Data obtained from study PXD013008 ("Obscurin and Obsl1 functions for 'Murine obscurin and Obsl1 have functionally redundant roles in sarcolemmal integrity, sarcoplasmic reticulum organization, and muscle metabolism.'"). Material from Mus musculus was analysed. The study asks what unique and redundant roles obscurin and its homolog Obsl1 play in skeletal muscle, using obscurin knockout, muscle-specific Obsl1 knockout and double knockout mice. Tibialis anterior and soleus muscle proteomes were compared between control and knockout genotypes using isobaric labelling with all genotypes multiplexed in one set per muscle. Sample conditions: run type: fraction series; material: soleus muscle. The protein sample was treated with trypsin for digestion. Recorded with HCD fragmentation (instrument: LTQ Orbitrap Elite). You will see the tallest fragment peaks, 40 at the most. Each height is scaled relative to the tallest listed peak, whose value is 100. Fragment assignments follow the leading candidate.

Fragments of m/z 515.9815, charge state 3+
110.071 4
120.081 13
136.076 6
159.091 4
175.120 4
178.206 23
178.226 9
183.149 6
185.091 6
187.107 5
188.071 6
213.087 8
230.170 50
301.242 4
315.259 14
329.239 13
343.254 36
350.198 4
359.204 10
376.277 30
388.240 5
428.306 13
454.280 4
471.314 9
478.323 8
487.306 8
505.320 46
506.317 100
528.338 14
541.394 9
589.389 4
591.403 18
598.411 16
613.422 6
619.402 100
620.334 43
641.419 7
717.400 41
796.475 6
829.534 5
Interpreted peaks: [(376.277, "y1"), (505.320, "y2"), (717.400, "y4"), (359.204, "y4++"), (343.254, "b1"), (506.317, "b2"), (619.402, "b3"), (829.534, "b5"), (487.306, "y2-H2O"), (350.198, "y4-H2O++"), (315.259, "a1"), (478.323, "a2"), (591.403, "a3"), (185.091, "internal PD-CO"), (213.087, "internal PD"), (136.076, "immonium Y"), (230.170, "tag ion")]
Call: (+229.16)-IYIPLPDEK(+229.16)
Est. probability: 0.99
Theoretical neutral mass: 1544.9220 Da
Precursor error: +0.4 ppm
Share of listed intensity explained: 68%
Neutral mass: 1544.923 Da
Cleavage: one end was not made by the enzyme